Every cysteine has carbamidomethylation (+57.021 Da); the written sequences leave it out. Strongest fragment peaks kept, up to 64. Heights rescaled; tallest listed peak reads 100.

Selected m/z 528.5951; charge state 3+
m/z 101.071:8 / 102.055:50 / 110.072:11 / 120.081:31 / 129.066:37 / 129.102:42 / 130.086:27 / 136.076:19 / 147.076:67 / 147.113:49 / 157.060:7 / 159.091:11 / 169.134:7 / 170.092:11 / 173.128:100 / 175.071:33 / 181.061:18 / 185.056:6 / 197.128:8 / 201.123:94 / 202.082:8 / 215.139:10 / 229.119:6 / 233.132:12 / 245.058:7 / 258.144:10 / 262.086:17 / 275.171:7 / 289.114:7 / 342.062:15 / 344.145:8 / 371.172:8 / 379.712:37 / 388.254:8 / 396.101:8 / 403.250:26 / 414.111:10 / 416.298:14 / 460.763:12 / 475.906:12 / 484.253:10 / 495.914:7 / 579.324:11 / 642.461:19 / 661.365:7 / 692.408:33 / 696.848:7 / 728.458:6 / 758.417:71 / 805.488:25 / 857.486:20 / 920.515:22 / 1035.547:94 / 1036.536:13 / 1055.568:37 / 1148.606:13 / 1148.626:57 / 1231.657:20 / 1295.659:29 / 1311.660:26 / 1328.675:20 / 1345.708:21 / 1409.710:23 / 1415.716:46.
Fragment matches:
147.113	y1+ +K
579.324	y4+ +RFE
692.408	y5+ +L
805.488	y6+ +I
403.250	y6++
920.515	y7+ +D
460.763	y7++
1035.547	y8+ +D
1148.626	y9+ +L
1295.659	y10+ +M[+15.9949]
1409.710	y11+ +N
175.071	b2+ +SS
289.114	b3+ +N
129.102	y1-H2O+
130.086	y1-NH3+
258.144	y2-H2O+
1345.708	y11-CH4SO+
696.848	y11-NH3++
157.060	b2-H2O+
147.076	a2+
344.145	int LDD
102.055	Imm-E
120.081	Imm-F
Top candidate: SSNM[+15.9949]LDDILRFEK
Match probability: 99%
Lower-ranked matches: none found
Mods: oxidation on M4; Elemental formula: C67H110N18O24S; Bond coverage: 9 of 12; From protein: Fgg protein (fgg, Q7ZVG7); Position in protein: 106-118; Measured neutral mass: 1582.763 Da; Order not fixed by the main ion series: R10-E12

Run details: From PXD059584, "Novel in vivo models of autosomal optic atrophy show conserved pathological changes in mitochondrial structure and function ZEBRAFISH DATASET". The material is from Danio rerio. Recorded for this sample: material: larval heads. The proteins had been digested by trypsin. The measurements were made on Q Exactive. Charge deconvolution was applied to those fragments whose charge was readable.